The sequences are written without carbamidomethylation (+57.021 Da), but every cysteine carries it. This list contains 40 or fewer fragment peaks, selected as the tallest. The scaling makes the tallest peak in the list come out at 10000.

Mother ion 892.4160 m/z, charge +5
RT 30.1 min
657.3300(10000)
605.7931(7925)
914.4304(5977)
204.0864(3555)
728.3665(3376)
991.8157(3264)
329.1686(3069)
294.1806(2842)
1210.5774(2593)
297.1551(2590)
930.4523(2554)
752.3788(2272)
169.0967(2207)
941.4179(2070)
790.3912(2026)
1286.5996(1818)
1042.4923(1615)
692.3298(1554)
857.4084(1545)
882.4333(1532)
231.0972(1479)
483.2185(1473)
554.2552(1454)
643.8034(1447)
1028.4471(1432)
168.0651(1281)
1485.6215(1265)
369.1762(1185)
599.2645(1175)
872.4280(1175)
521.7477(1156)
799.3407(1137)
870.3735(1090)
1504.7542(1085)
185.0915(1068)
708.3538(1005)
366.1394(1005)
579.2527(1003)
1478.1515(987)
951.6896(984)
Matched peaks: no assignments
Peptide: no peptide assigned
Measured neutral mass: 4457.044 Da

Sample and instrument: The digestion used trypsin. The spectra were recorded with HCD fragmentation.